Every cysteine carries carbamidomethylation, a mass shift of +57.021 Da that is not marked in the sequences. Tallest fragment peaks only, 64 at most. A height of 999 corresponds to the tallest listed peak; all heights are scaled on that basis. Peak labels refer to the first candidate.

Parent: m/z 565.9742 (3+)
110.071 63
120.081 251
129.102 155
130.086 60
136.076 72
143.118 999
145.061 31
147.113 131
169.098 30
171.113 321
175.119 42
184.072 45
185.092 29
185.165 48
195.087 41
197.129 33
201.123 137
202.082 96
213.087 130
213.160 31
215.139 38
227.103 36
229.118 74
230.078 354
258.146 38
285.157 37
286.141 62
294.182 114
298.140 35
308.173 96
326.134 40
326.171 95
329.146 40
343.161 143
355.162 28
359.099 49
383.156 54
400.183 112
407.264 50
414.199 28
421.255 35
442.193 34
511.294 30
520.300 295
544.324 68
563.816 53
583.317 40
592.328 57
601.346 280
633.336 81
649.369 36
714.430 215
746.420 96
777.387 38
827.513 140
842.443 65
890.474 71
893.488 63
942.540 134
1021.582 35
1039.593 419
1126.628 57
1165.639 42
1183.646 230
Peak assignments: 110.071 is imm(H); 120.081 is imm(F); 129.102 is y1-18; 130.086 is y1-17; 143.118 is a2; 145.061 is GS internal; 147.113 is y1; 171.113 is b2; 185.092 is SP internal; 195.087 is GH internal; 201.123 is DL-28 internal; 202.082 is ND-28 internal; 213.087 is PD internal; 229.118 is DL internal; 230.078 is ND internal; 258.146 is LGS internal; 285.157 is b3; 286.141 is DLG internal; 294.182 is y2; 308.173 is LGH internal; 326.171 is PDL internal; 329.146 is VND internal; 343.161 is NDL internal; 383.156 is b4-17; 400.183 is b4; 407.264 is y3; 421.255 is LLGH internal; 511.294 is y9-18(2+); 520.300 is y9(2+); 544.324 is y4; 563.816 is y10(2+); 583.317 is y11-18(2+); 592.328 is y11(2+); 601.346 is y5; 633.336 is PDLLGH internal; 714.430 is y6; 827.513 is y7; 942.540 is y8; 1021.582 is y9-18; 1039.593 is y9; 1126.628 is y10; 1165.639 is y11-18; 1183.646 is y11
Top hit: AVNDLGSPDLLGHLFK
Certainty: very high
Modifications: none
Formula: C77H122N20O23
Precursor error: +0.9 ppm
Share of listed intensity explained: 86%
Peptide ends: one end was not made by the enzyme
Stretches of unproven order: A1-V2

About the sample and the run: Peptides were generated by digestion with trypsin. MS/MS on Orbitrap Exploris 480, fragmentation by HCD.